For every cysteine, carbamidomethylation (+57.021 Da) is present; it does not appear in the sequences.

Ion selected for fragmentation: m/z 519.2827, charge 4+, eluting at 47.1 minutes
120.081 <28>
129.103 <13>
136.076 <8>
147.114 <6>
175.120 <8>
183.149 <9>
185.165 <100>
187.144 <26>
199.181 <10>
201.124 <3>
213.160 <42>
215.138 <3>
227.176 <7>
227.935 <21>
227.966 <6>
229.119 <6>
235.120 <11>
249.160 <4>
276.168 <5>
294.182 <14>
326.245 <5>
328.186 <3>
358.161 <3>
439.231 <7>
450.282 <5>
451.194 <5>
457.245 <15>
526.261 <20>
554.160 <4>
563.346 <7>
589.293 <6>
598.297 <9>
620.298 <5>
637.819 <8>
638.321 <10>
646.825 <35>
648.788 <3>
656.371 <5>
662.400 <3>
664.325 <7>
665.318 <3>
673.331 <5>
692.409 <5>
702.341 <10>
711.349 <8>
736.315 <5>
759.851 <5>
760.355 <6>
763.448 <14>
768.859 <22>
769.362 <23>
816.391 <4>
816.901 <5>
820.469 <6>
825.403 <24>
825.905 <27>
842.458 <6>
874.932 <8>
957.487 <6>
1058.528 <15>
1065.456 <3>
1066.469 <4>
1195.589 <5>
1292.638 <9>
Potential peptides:
  VLLVIDEPHTDWAKYFK: confident
Molecular formula: C100H148N22O26
Mass error: +3.9 ppm
Neutral mass: 2073.102 Da
Order taken from the database: V1-L2, A13-K14
Fragment matches:
120.081 <28> = imm. F
129.103 <13> = y1-H2O+
136.076 <8> = imm. Y
147.114 <6> = y1+
175.120 <8> = ?
183.149 <9> = ?
185.165 <100> = a2+
187.144 <26> = ?
199.181 <10> = int. LL-CO
201.124 <3> = int. ID-CO
213.160 <42> = b2+
215.138 <3> = ?
227.176 <7> = int. LL
227.935 <21> = ?
227.966 <6> = ?
229.119 <6> = int. ID
235.120 <11> = int. PH
249.160 <4> = ?
276.168 <5> = ?
294.182 <14> = y2+
326.245 <5> = b3+
328.186 <3> = int. VID
358.161 <3> = int. IDE
439.231 <7> = y3-H2O+
450.282 <5> = ?
451.194 <5> = int. PHTD
457.245 <15> = y3+
526.261 <20> = ?
554.160 <4> = ?
563.346 <7> = ?
589.293 <6> = y9-H2O++
598.297 <9> = y9++
620.298 <5> = ?
637.819 <8> = y10-H2O++
638.321 <10> = y10-NH3++
646.825 <35> = y10++
648.788 <3> = ?
656.371 <5> = y5+
662.400 <3> = ?
664.325 <7> = ?
665.318 <3> = ?
673.331 <5> = ?
692.409 <5> = ?
702.341 <10> = y11-H2O++
711.349 <8> = y11++
736.315 <5> = ?
759.851 <5> = y12-H2O++
760.355 <6> = y12-NH3++
763.448 <14> = ?
768.859 <22> = y12++
769.362 <23> = y12++ M+1
816.391 <4> = y13-H2O++
816.901 <5> = y13-NH3++
820.469 <6> = ?
825.403 <24> = y13++
825.905 <27> = y13++ M+1
842.458 <6> = y6+
874.932 <8> = y14++
957.487 <6> = y7+
1058.528 <15> = y8+
1065.456 <3> = ?
1066.469 <4> = ?
1195.589 <5> = y9+
1292.638 <9> = y10+

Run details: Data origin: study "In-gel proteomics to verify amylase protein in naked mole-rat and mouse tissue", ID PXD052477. The study's record names Mus musculus and Heterocephalus glaber. Experimental condition: extract: in-gel tryptic digest. Protease for the digest: trypsin. Instrument used: Orbitrap Exploris 480. Fragmentation used: HCD.